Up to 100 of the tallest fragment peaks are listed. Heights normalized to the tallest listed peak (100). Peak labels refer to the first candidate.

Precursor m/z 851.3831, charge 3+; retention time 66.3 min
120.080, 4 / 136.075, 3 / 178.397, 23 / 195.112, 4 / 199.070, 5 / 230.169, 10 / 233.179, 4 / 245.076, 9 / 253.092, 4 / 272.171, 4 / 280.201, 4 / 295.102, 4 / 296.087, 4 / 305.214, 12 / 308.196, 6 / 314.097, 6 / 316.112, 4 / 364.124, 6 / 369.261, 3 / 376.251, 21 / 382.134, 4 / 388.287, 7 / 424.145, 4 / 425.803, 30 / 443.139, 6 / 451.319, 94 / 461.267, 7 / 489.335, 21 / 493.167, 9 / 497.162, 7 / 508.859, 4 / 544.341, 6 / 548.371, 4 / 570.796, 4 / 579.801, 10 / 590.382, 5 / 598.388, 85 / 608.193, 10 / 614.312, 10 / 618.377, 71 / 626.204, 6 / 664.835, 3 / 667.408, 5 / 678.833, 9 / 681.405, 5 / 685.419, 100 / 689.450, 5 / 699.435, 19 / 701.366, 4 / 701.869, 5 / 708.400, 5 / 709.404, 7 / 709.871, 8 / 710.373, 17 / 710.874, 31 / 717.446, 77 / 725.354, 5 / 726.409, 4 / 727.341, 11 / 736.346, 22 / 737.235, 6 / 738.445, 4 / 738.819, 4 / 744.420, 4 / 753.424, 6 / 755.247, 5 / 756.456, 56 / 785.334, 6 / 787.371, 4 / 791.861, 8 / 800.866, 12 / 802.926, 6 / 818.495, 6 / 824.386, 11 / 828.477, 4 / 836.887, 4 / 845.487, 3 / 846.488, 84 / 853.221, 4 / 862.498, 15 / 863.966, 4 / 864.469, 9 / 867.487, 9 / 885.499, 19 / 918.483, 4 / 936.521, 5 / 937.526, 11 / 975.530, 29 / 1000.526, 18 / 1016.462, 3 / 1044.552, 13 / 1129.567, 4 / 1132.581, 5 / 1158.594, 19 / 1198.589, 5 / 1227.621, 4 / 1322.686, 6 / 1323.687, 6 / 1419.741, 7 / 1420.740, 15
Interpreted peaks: 451.319 (y1+); 598.388 (y2+); 685.419 (y3+); 756.456 (y4+); 885.499 (y5+); 1000.526 (y6+); 1129.567 (y7+); 376.251 (b1+); 489.335 (b2+); 618.377 (b3+); 717.446 (b4+); 846.488 (b5+); 975.530 (b6+); 667.408 (y3-H2O+); 738.445 (y4-H2O+); 867.487 (y5-H2O+); 1198.589 (y8-H3PO4+); 699.435 (b4-H2O+); 828.477 (b5-H2O+); 1044.552 (b7-H3PO4+); 1158.594 (b8-H3PO4+); 590.382 (a3+); 689.450 (a4+); 818.495 (a5+); 245.076 (internal ED); 316.112 (internal DEA); 120.080 (Imm-F); 305.214 (tag ion)
Plausible peptides:
1. (+304.21)-ALEVEES(+79.97)NS(+79.97)EDEASFK(+304.21) - 99%
Modifications: a TMTpro tag on the N-terminus, phosphorylation on S7, phosphorylation on S9 and a TMTpro tag on K16
Elemental formula: C90[13C]14H166N20[15N]4O45P2
Precursor error: +0.4 ppm
Intensity explained: 60%
Bond coverage: 13 of 15
Neutral mass: 2551.127 Da

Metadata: Organism(s): Homo sapiens. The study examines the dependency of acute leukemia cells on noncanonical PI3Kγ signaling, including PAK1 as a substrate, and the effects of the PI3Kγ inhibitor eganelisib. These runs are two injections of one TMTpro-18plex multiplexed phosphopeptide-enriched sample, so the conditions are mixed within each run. Protease for the digest: trypsin. The measurements used Orbitrap Fusion Lumos as the mass spectrometer and HCD for fragmentation.